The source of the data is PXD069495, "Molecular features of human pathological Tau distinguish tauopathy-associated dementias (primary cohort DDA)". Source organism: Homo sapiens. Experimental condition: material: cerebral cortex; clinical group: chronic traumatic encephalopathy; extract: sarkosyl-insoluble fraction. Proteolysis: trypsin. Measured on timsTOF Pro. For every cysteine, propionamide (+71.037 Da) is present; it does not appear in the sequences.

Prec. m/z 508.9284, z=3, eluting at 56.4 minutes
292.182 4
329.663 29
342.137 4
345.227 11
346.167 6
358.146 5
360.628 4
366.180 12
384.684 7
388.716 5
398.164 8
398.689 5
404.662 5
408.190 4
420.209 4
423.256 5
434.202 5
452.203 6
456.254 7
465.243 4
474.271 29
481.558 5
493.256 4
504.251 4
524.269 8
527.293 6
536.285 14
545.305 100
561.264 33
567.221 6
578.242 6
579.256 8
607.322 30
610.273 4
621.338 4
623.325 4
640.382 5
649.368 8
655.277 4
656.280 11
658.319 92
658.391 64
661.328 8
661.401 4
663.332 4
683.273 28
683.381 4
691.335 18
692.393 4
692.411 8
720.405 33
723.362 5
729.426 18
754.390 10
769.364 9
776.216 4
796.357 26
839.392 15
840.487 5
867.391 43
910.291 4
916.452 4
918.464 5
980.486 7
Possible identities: {"AWHGGCLALAELGR": "very high"}
Modified residues: only the fixed ones
Molecular formula: C67H105N21O18S
Monoisotopic mass: 1523.7667 Da
Precursor error: -2.2 ppm
Explained intensity: 43%
Bonds covered: 7 of 13
Measured neutral mass: 1523.763 Da
Order not fixed by the main ion series: A1-G4, G5-C6, L12-R14
Labelled peaks:
  545.305 y5
  658.391 y6
  867.391 b8
  474.271 y4
  683.273 b6
  796.357 b7
  729.426 y7
  345.227 y3
  980.486 b9
  456.254 y4-H2O
  527.293 y5-H2O
  452.203 b4
  434.202 b8++
  398.689 b7++
  640.382 y6-H2O
  342.137 b6++
  655.277 a6